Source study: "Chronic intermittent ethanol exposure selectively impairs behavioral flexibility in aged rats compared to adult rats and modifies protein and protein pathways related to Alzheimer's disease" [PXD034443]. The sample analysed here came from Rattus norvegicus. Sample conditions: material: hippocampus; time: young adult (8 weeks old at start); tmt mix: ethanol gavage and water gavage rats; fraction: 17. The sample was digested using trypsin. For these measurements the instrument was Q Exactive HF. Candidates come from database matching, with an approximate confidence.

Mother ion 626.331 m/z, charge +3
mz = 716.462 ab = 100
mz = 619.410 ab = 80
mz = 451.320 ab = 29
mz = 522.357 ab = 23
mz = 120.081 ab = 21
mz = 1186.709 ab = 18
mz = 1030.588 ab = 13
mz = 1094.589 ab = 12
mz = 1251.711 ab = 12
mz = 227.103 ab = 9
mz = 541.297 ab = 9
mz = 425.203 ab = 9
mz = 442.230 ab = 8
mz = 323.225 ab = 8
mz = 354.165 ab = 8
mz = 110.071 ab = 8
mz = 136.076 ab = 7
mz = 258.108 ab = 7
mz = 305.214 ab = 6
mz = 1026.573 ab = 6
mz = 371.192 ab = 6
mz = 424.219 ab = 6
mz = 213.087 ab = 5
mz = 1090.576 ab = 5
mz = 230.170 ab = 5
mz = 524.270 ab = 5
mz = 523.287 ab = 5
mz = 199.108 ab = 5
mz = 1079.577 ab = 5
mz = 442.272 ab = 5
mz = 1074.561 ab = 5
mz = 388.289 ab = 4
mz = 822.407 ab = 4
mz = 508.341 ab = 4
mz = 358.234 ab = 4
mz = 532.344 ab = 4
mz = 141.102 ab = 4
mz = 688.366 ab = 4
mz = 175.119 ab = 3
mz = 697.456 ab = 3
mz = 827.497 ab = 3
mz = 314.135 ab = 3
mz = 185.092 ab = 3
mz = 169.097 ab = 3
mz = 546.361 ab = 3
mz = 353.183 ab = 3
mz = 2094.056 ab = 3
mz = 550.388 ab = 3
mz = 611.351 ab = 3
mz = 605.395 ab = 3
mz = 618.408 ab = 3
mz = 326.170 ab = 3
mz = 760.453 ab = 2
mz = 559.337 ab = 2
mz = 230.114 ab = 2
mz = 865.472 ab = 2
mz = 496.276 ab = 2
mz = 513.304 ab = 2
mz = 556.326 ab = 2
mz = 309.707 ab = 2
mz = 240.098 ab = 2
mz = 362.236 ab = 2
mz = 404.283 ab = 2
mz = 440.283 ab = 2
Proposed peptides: {"QELAVFC(+57.02)SPEPPAK(+304.21)": "99%"}
PTMs: carbamidomethylation on C7 and a TMTpro tag on K14; Calculated mass: 1875.9725 Da; Share of listed intensity explained: 67%; Backbone bonds with an ion: 9 of 13; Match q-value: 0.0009; Measured neutral mass: 1875.971 Da; Stretches of unproven order: Q1-E2, C7-E10
Matched peaks: 451.320 y1 +K(+304.21); 522.357 y2 +A; 619.410 y3 +P; 716.462 y4 +P; 258.108 b2 +QE; 371.192 b3 +L; 442.230 b4 +A; 541.297 b5 +V; 688.366 b6 +F; 827.497 y5-H2O; 240.098 b2-H2O; 353.183 b3-H2O; 354.165 b3-NH3; 424.219 b4-H2O; 425.203 b4-NH3; 523.287 b5-H2O; 524.270 b5-NH3; 230.114 a2; 513.304 a5; 141.102 internal PA-CO; 169.097 internal PA; 185.092 internal SP; 199.108 internal PE-CO; 227.103 internal PE; 314.135 internal SPE; 120.081 imm. F; 305.214 cleaved tag